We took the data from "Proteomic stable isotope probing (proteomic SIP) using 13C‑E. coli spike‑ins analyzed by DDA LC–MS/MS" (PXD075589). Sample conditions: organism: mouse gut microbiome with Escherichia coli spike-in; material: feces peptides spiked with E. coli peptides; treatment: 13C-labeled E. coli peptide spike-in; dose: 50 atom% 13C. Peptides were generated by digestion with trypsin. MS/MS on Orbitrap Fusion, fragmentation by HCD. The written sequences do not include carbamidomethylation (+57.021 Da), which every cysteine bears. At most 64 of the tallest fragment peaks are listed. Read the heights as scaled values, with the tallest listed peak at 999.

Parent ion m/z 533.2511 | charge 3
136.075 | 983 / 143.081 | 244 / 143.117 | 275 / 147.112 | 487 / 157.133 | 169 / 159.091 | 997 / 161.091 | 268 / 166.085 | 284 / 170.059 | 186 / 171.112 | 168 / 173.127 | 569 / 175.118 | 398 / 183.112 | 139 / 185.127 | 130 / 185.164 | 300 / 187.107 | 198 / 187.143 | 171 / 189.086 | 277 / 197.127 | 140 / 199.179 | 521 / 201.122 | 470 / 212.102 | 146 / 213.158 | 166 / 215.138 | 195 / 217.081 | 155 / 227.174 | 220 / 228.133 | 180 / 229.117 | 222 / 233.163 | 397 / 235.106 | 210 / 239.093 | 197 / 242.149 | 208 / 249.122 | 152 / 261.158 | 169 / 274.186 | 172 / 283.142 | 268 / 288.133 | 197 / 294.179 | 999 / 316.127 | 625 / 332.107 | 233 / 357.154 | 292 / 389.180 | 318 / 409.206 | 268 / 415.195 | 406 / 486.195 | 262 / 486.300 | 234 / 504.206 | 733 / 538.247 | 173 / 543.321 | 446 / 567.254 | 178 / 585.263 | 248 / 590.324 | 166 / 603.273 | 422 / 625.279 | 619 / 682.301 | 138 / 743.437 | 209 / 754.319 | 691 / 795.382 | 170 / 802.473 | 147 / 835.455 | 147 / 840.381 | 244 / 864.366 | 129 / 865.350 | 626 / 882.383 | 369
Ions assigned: y(1) 147.112, y(2) 294.179, y(3) 409.206, y(4) 538.247, y(5) 625.279, y(6) 754.319, y(7) 882.383, b(2) 189.086, b(4) 504.206, b(5) 603.273, y(7)-H2O 864.366, y(7)-NH3 865.350, b(3)-H2O 357.154, b(4)-H2O 486.195, b(5)-H2O 585.263, a(2) 161.091, internal-SED 332.107, internal-WEV 415.195, Imm-W 159.091
Likeliest peptide: STWEVIQESEDFK
Probability correct: 0.99
Other possibilities: none
PTMs: none; Molecular formula: C71H104N16O26; Monoisotopic mass: 1596.7308 Da; Explained intensity: 42%; Residues whose order the peaks leave open: S1-T2, W3-E4